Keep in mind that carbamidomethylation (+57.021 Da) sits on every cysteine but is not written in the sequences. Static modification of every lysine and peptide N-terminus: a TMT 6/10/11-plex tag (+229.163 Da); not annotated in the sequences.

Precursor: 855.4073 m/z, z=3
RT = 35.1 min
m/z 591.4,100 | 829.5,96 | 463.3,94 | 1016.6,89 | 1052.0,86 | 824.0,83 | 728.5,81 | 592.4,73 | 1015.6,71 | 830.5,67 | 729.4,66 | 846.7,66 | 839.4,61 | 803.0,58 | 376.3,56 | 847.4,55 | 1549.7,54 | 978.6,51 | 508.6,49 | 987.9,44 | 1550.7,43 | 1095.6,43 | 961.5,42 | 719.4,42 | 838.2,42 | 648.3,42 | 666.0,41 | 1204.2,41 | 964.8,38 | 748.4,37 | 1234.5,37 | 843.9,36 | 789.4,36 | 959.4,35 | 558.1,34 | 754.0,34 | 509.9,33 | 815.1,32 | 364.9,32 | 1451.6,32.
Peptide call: CQ[Deamidated]EAQNGSESEVWTHQSK
Estimated probability: 0.65
Also possible: CQEAQN[Deamidated]GSESEVWTHQSK, 0.25; CQEAQ[Deamidated]NGSESEVWTHQSK, 0.10
Positional isomers that this scan does not fully resolve.
Source protein: Protein SGT1 homolog (SUGT1, Q9Y2Z0)
Position in protein: 154-171
Organism: Homo sapiens
Ion assignments (best match): y1 = 376.3 | y2 = 463.3 | y3 = 591.4 | y4 = 728.5 | y4^2+ = 364.9 | y5 = 829.5 | y6 = 1015.6 | y9^2+ = 666.0 | y15^2+ = 959.4 | b3 = 648.3 | b4 = 719.4 | b5 = 847.4 | b6 = 961.5 | b9 = 1234.5 | b12 = 1549.7 | b15^2+ = 987.9 | b12 M+1 = 1550.7

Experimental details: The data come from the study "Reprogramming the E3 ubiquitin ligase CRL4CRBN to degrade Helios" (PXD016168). Sample organism: Homo sapiens. Conditions of this sample: run type: fraction series; strain: Jurkat; material: cells; health: T-cell acute lymphoblastic leukemia cell line; time: 4 hours; tmt channels: vehicle (DMSO) x3, ALV1 1 µM, ALV2 1 µM; fraction: 10. Digest: trypsin. Mass spectrometer: Orbitrap Fusion Lumos. Fragmentation method: CID. Fragment tolerance: 0.5 m/z.